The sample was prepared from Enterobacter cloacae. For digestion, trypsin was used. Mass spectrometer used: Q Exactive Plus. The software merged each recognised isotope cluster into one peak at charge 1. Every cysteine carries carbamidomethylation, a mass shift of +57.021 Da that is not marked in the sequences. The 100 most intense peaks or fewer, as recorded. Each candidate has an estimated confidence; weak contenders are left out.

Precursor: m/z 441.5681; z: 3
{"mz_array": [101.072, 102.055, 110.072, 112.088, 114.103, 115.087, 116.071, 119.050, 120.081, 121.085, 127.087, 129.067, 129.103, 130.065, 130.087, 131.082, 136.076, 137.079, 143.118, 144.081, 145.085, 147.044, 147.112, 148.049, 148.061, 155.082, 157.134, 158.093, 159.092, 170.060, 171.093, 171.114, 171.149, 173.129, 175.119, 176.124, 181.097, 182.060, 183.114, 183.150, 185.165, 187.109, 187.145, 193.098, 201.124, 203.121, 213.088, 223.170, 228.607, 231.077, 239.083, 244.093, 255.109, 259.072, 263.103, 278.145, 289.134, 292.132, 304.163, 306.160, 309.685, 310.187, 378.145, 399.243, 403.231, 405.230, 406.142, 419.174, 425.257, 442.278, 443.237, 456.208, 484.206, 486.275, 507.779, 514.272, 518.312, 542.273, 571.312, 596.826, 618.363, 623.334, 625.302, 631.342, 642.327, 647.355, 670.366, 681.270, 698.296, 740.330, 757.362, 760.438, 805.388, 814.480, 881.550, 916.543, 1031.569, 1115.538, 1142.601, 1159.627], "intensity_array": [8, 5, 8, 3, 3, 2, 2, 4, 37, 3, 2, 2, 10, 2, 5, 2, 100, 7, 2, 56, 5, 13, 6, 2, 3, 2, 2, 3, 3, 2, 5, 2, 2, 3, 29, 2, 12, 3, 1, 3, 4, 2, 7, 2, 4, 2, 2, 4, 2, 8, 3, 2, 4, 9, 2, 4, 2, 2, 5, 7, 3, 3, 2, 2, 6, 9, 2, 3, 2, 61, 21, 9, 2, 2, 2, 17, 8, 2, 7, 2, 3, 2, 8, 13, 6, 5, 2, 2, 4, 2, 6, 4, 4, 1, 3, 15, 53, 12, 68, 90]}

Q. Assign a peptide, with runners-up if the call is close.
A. YQDRLEIVMR
Probability correct: 99%
Close rivals: n/a

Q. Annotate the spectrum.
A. 175.119 y1; 306.160 y2; 405.230 y3; 203.121 y3++; 518.312 y4; 647.355 y5; 760.438 y6; 916.543 y7; 1031.569 y8; 1159.627 y9; 292.132 b2; 805.388 b6; 158.093 y1-NH3; 289.134 y2-NH3; 507.779 y8-NH3++; 1142.601 y9-NH3; 571.312 y9-H2O++; 244.093 int(QD); 101.072 immonium Q; 102.055 immonium E; 112.088 immonium R-NH3; 136.076 immonium Y; 137.079 immonium Y iso1; 176.124 y1 iso1

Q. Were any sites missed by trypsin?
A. missed=1; after R4.